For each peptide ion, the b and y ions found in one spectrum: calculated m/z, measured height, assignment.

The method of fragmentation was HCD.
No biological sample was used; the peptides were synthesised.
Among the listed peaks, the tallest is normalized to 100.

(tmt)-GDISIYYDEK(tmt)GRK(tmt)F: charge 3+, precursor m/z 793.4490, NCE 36
166.086 3 y1+
287.192 5 b1+
402.219 52 b2+
515.303 11 b3+
523.344 11 y2+
547.366 24 y5++
602.335 16 b4+
611.887 100 y6++
669.401 4 y7++
715.419 15 b5+
750.932 9 y8++
832.464 9 y9++
878.482 10 b6+
889.006 5 y10++
928.501 9 b12++
932.522 16 y11++
989.064 24 y12++
1046.578 6 y13++
1156.572 34 b8+

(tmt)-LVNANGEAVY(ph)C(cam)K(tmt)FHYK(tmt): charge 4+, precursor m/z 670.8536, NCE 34
338.703 27 y3++
343.254 48 b1+
376.276 49 y1+
394.246 3 y5+++
412.237 7 y4++
442.323 58 b2+
447.590 12 y6+++
528.600 30 y7+++
539.339 94 y2+
556.366 100 b3+
561.622 45 y8+++
585.302 100 y9+++
590.866 26 y5++
627.403 80 b4+
628.316 10 y10+++
647.323 39 y11+++
676.398 37 y3+
685.337 12 y12+++
709.016 10 y13+++
714.692 8 b14+++
741.446 31 b5+
769.046 3 b15+++
780.053 3 y15+++
792.396 87 y7++
798.467 35 b6+
823.466 12 y4+
841.930 49 y8++
877.449 56 y9++
927.510 34 b7+
929.470 6 b12++
941.970 5 y10++
970.481 14 y11++
998.547 23 b8+
1003.005 6 b13++
1027.502 4 y12++
1097.615 3 b9+

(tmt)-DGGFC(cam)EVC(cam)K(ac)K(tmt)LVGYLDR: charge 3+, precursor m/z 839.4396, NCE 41
175.119 100 y1+
290.146 7 y2+
345.197 36 b1+
402.219 6 b2+
403.230 6 y3+
459.240 21 b3+
566.293 5 y4+
596.866 3 y8++
606.308 23 b4+
623.315 25 y5+
681.919 3 y9++
722.383 19 y6+
761.934 4 y10++
766.339 12 b5+
811.469 4 y11++
835.467 14 y7+
841.426 17 b10++
895.382 29 b6+
897.968 7 b11++
947.502 3 b12++
956.005 3 y13++
976.013 2 b13++
994.450 10 b7+
1086.561 3 y16++
1154.481 6 b8+
1192.725 3 y8+
1324.586 3 b9+
1522.861 3 y10+

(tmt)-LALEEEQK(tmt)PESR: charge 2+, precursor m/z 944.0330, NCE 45
175.119 43 y1+
262.151 58 y2+
343.254 100 b1+
414.291 85 b2+
488.246 37 y4+
527.375 26 b3+
656.418 31 b4+
785.461 25 b5+
914.503 26 b6+
973.563 12 y6+
1042.562 14 b7+
1102.605 9 y7+
1231.648 9 y8+
1360.691 8 y9+
1544.812 8 y11+

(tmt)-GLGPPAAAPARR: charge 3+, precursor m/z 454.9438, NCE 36
175.119 25 y1+
250.159 15 y4++
285.677 6 y5++
287.192 4 b1+
321.196 3 y6++
400.276 8 b2+
402.257 1 y3+
405.241 3 y8++
453.767 5 y9++
457.297 100 b3+
482.278 17 y10++
499.310 18 y4+
538.820 2 y11++
554.350 6 b4+
570.347 7 y5+
594.856 4 b11++
641.384 7 y6+
712.421 5 y7+
722.440 14 b6+
793.477 10 b7+
809.474 8 y8+
864.514 3 b8+

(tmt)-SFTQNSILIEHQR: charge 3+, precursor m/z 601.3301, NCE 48
175.119 58 y1+
220.622 4 y3++
303.178 27 y2+
317.202 83 b1+
341.685 2 y5++
440.236 56 y3+
464.271 100 b2+
565.318 78 b3+
569.279 35 y4+
682.363 34 y5+
693.377 61 b4+
795.447 37 y6+
807.420 30 b5+
894.452 13 b6+
908.531 7 y7+
995.563 2 y8+
1007.536 1 b7+

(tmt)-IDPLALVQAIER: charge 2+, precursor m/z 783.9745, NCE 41
175.119 35 y1+
304.162 4 y2+
343.254 23 b1+
417.246 3 y3+
458.281 95 b2+
488.283 6 y4+
555.334 6 b3+
616.341 5 y5+
668.418 12 b4+
715.410 6 y6+
739.455 34 b5+
828.494 6 y7+
852.539 24 b6+
899.531 8 y8+
951.608 9 b7+
1012.615 3 y9+
1079.666 4 b8+
1109.668 100 y10+
1150.703 3 b9+
1224.695 10 y11+

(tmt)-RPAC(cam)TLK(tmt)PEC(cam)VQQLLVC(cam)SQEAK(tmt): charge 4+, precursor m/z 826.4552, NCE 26
352.711 3 y4++
376.276 20 y1+
396.227 3 y5++
447.313 39 y2+
476.242 16 y6++
525.776 6 y7++
576.355 36 y3+
582.318 3 y8++
590.997 3 b11+++
633.683 5 b12+++
643.394 6 b7++
676.369 30 b13+++
704.414 19 y4+
714.064 73 b14+++
714.392 56 b4+
751.759 100 b15+++
756.442 2 b9++
784.781 91 b16+++
791.446 33 y5+
836.457 2 b10++
838.125 38 b17+++
867.136 19 b18+++
885.992 3 b11++
909.822 30 b19+++
950.021 6 b12++
951.477 50 y6+
952.836 44 b20+++
976.515 12 b21+++
1014.050 11 b13++
1050.545 23 y7+
1070.592 19 b14++
1127.134 28 b15++
1163.629 9 y8+
1176.668 25 b16++
1256.684 5 b17++
1276.713 2 y9+
1300.200 5 b18++